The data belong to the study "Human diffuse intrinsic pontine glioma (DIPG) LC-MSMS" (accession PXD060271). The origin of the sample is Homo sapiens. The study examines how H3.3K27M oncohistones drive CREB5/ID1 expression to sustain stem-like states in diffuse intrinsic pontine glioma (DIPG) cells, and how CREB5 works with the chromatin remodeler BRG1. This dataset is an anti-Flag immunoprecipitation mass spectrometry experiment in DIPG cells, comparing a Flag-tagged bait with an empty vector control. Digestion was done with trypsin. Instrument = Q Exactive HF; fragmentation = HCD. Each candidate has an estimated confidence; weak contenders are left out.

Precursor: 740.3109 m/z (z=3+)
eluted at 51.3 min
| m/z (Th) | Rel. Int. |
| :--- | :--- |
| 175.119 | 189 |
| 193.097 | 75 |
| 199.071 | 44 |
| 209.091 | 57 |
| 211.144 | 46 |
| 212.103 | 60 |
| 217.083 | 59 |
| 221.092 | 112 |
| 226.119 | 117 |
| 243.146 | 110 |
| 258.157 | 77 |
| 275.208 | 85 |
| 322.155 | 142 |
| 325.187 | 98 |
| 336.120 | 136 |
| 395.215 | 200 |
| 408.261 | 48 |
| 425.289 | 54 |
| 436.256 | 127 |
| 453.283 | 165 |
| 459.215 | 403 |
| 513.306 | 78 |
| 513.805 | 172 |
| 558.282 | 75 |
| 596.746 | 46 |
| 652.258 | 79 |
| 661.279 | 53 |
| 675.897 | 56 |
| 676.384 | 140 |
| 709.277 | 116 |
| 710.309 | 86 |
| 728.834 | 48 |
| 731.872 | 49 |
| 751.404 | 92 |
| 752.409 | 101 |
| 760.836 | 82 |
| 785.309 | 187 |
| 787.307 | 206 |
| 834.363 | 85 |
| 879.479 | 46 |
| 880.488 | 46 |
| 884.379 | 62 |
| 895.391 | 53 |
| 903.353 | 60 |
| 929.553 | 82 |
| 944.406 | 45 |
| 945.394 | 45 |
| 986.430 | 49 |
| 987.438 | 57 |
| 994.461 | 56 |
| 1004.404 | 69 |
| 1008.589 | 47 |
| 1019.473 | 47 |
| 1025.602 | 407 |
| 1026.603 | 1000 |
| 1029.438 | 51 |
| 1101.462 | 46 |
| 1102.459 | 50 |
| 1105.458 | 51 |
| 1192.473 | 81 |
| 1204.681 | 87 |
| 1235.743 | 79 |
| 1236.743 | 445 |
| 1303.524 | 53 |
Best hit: YGDSEFTVQSTTGHC[+47.9847]VHM[+15.9949]R
Match confidence: probable
Other contenders: -
Modified residues: trioxidation on C15 and oxidation on M18; Formula: C90H135N27O35S2; Calculated monoisotopic mass: 2217.9055 Da; Protein match: Heterogeneous nuclear ribonucleoprotein F (HNRNPF, P52597); Observed mass: 2217.911 Da; Residues whose order the peaks leave open: Y1-G2, S4-E5, V8-Q9, G13-H14
What each peak is: 459.215 [y3] | 395.215 [y3-64] | 175.119 [y1] | 322.155 [y2] | 336.120 [b3] | 709.277 [y5] | 221.092 [b2] | 710.309 [y12^2] | 834.363 [y14^2] | 760.836 [y13^2] | 1192.473 [y10] | 652.258 [y11-17^2] | 258.157 [y2-64] | 558.282 [y4] | 193.097 [a2] | 1004.404 [y8] | 903.353 [y7] | 1303.524 [y11-17] | 1105.458 [y9] | 728.834 [y13-64^2] | 596.746 [y10^2]